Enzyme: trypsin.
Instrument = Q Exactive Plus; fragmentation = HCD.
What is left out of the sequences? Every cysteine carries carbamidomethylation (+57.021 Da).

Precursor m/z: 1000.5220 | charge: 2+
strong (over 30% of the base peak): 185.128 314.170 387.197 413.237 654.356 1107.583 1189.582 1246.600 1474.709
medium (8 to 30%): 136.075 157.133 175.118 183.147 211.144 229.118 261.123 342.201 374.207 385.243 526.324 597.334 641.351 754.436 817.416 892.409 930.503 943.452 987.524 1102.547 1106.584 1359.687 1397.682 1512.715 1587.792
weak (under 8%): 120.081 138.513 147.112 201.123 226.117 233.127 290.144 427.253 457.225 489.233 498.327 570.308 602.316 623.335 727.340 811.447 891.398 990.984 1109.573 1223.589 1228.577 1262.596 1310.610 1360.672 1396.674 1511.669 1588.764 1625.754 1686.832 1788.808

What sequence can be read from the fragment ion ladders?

Given a precursor m/z of 1000.5220 and a charge of 2+, the neutral mass equals 1999.029 Da.

y series, read from the C-terminus, starting from water plus a proton (19.018):
y1 175.118: +156.100 = R
y2 290.144: +115.026 = D
y3 387.197: +97.053 = P
y5 597.334: +210.137 = perhaps L/I + P (order unknown)
y6 654.356: +57.022 = G
y7 817.416: +163.060 = Y
y8 930.503: +113.087 = L/I
y9 987.524: +57.021 = G
y10 1102.547: +115.023 = maybe D
y11 1189.582: +87.035 = S
y12 1246.600: +57.018 = G
y13 1359.687: +113.087 = L/I
y14 1474.709: +115.022 = D
y15 1587.792: +113.083 = L/I
The whole peptide (MH+) lies 412.24 above the last y ion, matching unidentified residues

Reading from the N-terminal end, the b series starts at a proton (1.007):
b2 185.128: +184.121 = perhaps A + L/I (order unknown)
b3 314.170: +129.042 = E
b4 413.237: +99.067 = V
b5 526.324: +113.087 = L/I
b6 641.351: +115.027 = D
b7 754.436: +113.085 = L/I
b8 811.447: +57.011 = G

That gives <gap 184.121>EVLDLGS<gap 115.023>GLYG<gap 210.137>PDR; these steps do not settle the rest. Mass does not tell L from I, so L stands for either.

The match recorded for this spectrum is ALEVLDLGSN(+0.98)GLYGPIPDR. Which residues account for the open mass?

184.121: AL, 184.121 by calculation
115.023: N(+0.98), 115.027 by calculation
210.137: PI, 210.137 by calculation
Whole peptide: calculated 1999.026 Da, measured 1999.029.

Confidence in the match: 99%
Peak annotations: 175.118 y(1), 290.144 y(2), 387.197 y(3), 597.334 y(5), 654.356 y(6), 817.416 y(7), 930.503 y(8), 987.524 y(9), 1102.547 y(10), 1189.582 y(11), 1246.600 y(12), 1359.687 y(13), 1474.709 y(14), 1587.792 y(15), 185.128 b(2), 314.170 b(3), 413.237 b(4), 526.324 b(5), 641.351 b(6), 754.436 b(7), 811.447 b(8), 623.335 b(6)-H2O, 157.133 a(2), 385.243 a(4), 498.327 a(5), 183.147 int(PI-CO), 201.123 int(EV-CO), 211.144 int(PI), 229.118 int(EV), 342.201 int(LEV), 457.225 int(EVLD), 136.075 Y immonium